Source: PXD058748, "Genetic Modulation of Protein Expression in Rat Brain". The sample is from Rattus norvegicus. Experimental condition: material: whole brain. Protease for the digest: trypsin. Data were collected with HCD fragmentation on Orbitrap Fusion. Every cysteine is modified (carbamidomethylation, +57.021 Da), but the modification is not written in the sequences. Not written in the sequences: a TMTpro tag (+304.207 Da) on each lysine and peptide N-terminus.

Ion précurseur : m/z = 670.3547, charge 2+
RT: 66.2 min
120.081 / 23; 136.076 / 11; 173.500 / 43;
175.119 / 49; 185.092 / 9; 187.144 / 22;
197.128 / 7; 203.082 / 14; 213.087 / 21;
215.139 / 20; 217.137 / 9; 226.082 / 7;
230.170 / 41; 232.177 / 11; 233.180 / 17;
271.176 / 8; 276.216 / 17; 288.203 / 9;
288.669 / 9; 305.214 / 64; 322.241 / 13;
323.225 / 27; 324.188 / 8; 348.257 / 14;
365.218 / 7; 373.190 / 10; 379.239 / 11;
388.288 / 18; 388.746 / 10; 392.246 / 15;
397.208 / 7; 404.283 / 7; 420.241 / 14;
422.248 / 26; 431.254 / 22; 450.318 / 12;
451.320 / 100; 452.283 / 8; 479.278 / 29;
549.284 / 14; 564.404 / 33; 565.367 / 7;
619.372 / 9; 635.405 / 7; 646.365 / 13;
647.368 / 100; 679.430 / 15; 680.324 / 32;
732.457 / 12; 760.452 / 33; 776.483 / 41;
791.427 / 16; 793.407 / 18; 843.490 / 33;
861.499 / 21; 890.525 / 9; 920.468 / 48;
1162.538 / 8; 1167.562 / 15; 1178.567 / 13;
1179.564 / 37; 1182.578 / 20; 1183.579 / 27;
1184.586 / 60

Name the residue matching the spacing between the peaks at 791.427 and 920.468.
The match is glutamate (E): gap 129.041, residue mass 129.043.

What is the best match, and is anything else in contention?
- DEMLQMIR (high)

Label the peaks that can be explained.
305.214 -> tag ion | 175.119 -> y1 | 920.468 -> y7 | 680.324 -> b3 | 793.407 -> b4 | 791.427 -> y6 | 392.246 -> a1 | 420.241 -> b1 | 549.284 -> b2 | 288.203 -> y2 | 271.176 -> y2-NH3

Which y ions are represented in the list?
y1, y2, y6 and y7.